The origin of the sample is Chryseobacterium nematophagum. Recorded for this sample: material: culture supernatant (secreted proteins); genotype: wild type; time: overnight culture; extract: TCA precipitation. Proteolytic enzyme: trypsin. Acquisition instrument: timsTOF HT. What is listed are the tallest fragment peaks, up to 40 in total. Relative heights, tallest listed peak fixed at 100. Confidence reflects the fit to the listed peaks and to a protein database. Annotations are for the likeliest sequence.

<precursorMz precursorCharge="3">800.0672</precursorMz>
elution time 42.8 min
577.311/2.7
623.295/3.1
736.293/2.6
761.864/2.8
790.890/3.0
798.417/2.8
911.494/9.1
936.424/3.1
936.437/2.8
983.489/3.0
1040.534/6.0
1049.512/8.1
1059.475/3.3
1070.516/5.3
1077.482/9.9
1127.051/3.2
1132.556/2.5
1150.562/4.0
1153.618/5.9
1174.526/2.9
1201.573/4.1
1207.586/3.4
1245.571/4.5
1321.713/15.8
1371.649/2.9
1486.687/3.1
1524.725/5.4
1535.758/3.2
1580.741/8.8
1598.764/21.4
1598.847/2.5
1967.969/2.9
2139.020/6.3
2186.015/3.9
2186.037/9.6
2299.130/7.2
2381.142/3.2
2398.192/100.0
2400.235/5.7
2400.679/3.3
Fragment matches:
577.311 → y10 2+
623.295 → b11 2+
798.417 → y7
911.494 → y8
1040.534 → y9
1059.475 → b9-H2O
1077.482 → b9
1153.618 → y10
1174.526 → b10
1245.571 → b11
1321.713 → y12
2139.020 → b19
2186.037 → y19
2299.130 → y20
2398.192 → p
Possible identities:
- VIGC(+57.02)HFDTFPAIEINHESALK	90%
Formula: C108H164N28O32S
Backbone bonds with an ion: 9 of 20
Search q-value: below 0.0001
Residues whose order the peaks leave open: G3-F9, N15-A19, L20-K21